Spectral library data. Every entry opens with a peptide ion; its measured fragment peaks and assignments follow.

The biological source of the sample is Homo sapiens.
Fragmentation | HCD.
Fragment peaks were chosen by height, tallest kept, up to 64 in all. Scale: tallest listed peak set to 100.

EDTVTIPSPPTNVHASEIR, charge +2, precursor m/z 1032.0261
173.130 4 "internal TV-CO"
175.120 2 "y1"
185.093 3 "internal PS"
187.145 3 "internal TI-CO"
197.129 3 "internal TI-H2O"
201.124 4 "internal TV"
215.140 2 "internal TI"
217.083 3 "a2"
244.167 2
245.078 6 "b2"
258.157 24
284.162 10
288.205 5 "y2"
298.140 3
300.121 2
310.105 4
326.173 2
328.116 17 "b3-H2O"
346.126 10 "b3"
381.178 3
399.189 12
411.152 5
417.203 2 "a4"
419.142 2
427.184 7 "b4-H2O"
429.163 6
445.195 4 "b4"
459.213 2
484.208 2
492.211 3
504.280 3 "y4"
510.222 21
512.273 2
524.237 7
528.232 26 "b5-H2O"
542.248 5
546.243 9 "b5"
562.300 3 "y10^2"
575.235 4
576.232 5
596.293 2
610.826 37 "y11^2"
623.309 3
641.317 5 "b6-H2O"
654.344 4 "y12^2"
659.330 2 "b6"
702.869 3 "y13^2"
703.374 4 "y13^2 M+1"
712.381 5 "y6"
811.455 2
989.546 3
1013.569 13
1026.539 2 "y9"
1117.532 3
1123.589 9 "y10"
1203.617 3 "y11-NH3"
1220.643 17 "y11"
1230.598 2
1307.675 7 "y12"
1386.723 4 "y13-H2O"
1387.707 6 "y13-NH3"
1404.730 100 "y13"
1517.820 4 "y14"
1618.869 3 "y15"
How sure: 99%

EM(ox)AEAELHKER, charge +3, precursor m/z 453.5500
110.072 7 "Imm-H"
127.088 2
136.710 2
139.087 4
147.633 2
155.082 4
160.635 2
167.082 38
173.093 5 "internal AE-CO"
175.120 12 "y1"
184.719 2
195.077 72
196.062 6
201.087 24 "internal AE"
213.088 5 "b2-CH4SO"
238.121 3
252.797 3
259.075 44 "b2-H2O"
266.118 3
272.125 6 "internal AEA"
285.163 12 "y4^2"
304.162 5 "y2"
310.022 5
330.114 15 "b3-H2O"
341.706 19 "y5^2"
369.126 13
374.905 6
389.204 6
395.157 3
397.222 4 "y6-H2O^2"
401.169 4 "internal AEAE"
406.228 14 "y6^2"
410.873 5
411.174 22
426.216 25
432.261 23 "y3"
432.554 4
441.744 65 "y7^2"
464.971 5
497.258 33 "y8-H2O^2"
506.267 20 "y8^2"
523.773 20
524.281 7
541.785 100 "y9^2"
569.314 33 "y4"
682.401 16 "y5"
707.820 4
882.482 7 "y7"
883.494 7
1010.492 4
How sure: 90%